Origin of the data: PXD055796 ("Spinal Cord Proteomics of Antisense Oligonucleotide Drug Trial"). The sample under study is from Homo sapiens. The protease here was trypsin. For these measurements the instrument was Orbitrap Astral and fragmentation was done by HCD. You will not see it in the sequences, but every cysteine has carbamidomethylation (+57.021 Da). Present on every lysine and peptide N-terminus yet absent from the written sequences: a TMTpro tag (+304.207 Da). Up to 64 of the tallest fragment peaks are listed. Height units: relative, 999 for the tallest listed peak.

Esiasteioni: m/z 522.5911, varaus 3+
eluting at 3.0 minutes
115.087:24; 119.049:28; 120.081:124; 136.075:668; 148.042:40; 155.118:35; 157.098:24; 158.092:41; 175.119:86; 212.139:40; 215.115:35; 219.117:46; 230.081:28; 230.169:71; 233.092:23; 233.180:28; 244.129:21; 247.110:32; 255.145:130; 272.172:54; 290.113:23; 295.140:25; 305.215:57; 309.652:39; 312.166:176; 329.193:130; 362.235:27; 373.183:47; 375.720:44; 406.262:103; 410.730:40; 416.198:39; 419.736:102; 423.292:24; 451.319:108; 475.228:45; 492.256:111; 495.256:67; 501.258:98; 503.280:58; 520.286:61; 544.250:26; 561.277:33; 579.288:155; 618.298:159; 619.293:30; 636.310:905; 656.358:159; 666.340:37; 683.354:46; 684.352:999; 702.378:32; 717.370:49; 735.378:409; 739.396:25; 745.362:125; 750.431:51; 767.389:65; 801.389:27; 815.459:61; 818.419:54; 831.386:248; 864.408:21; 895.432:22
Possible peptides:
- TDYM[Oxidation]VGSYGPR (confidence 0.99)
Modified residues: oxidation on M4
Precursor error: -0.1 ppm
Explained intensity: 77%
Bonds covered: 9 of 10
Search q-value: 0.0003
From protein: Rho GDP-dissociation inhibitor 1 (ARHGDIA, P52565)
Residues: 142-152
Protein's organism: Homo sapiens
Observed mass: 1564.751 Da
Stretches of unproven order: D2-Y3
Matched peaks:
ion	m/z
y1	175.119
y2	272.172
y3	329.193
y4	492.256
y5	579.288
y6	636.310
y7	735.378
b1	406.262
b3	684.352
b4	831.386
y1-17	158.092
y2-17	255.145
y3-17	312.166
y4-17	475.228
y5-18	561.277
y6-18	618.298
y6-18^2+	309.652
y7-18	717.370
y8-64	818.419
y8-18	864.408
b2-18	503.280
b3-18	666.340
b4-64	767.389
a3	656.358
prec-64^3+	501.258
int. VG	157.098
int. M[Oxidation]V-28	219.117
int. VGS	244.129
int. M[Oxidation]V	247.110
Y immonium	136.075
intact tag	305.215